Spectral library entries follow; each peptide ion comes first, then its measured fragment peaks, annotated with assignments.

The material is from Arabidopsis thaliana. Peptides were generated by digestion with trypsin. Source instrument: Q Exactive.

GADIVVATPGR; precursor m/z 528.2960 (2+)
```text
* '147.112': 3
* '171.149': 3
* '173.128': 4
* '175.119': 5 <y1>
* '185.164': 5 <internal-IV-CO>
* '201.123': 13 <internal-DI-CO>
* '213.159': 4 <internal-IV>
* '219.135': 4
* '229.118': 5 <internal-DI>
* '244.092': 33 <b3>
* '298.138': 3
* '312.165': 9 <y3-NH3>
* '329.182': 27 <a4>
* '343.160': 11
* '357.175': 22 <b4>
* '359.192': 6
* '386.212': 3
* '410.236': 4
* '411.221': 3
* '428.248': 8 <a5>
* '430.239': 21 <y4>
* '456.244': 11 <b5>
* '471.740': 6
* '478.242': 3
* '483.265': 3 <y5-H2O>
* '496.259': 3
* '499.295': 5
* '501.276': 47 <y5>
* '582.335': 5 <y6-H2O>
* '584.287': 3
* '600.344': 100 <y6>
* '681.404': 2 <y7-H2O>
* '699.413': 78 <y7>
* '808.389': 3
* '812.502': 7 <y8>
* '843.442': 5
* '855.427': 3
* '878.468': 3
* '927.516': 5 <y9>
* '942.465': 4
```
Confidence in the match: 99%

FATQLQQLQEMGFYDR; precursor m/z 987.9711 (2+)
```text
* '175.119': 19 <y1>
* '191.116': 13 <a2>
* '219.113': 19 <b2>
* '230.113': 26 <internal-TQ>
* '242.150': 7 <internal-QL>
* '283.140': 8
* '290.145': 11 <y2>
* '302.150': 10 <b3-H2O>
* '319.176': 7
* '320.159': 11 <b3>
* '343.196': 8 <internal-TQL>
* '353.181': 10
* '370.207': 10 <internal-QLQ>
* '430.208': 18 <b4-H2O>
* '448.217': 14 <b4>
* '453.208': 21 <y3>
* '533.310': 10 <a5>
* '543.293': 11 <b5-H2O>
* '561.304': 21 <b5>
* '600.278': 14 <y4>
* '657.298': 54 <y5>
* '673.302': 10
* '689.362': 11 <b6>
* '788.339': 42 <y6>
* '805.925': 13
* '817.423': 13 <b7>
* '819.392': 12 <y13-H2O 2+>
* '895.445': 7
* '917.381': 49 <y7>
* '978.973': 16 <p-H2O 2+>
* '1027.417': 12 <y8-H2O>
* '1045.438': 72 <y8>
* '1158.527': 75 <y9>
* '1286.581': 87 <y10>
* '1327.716': 20
* '1345.615': 11
* '1379.595': 9
* '1397.619': 26 <y11-NH3>
* '1414.641': 100 <y11>
* '1527.729': 63 <y12>
```
Confidence in the match: 99%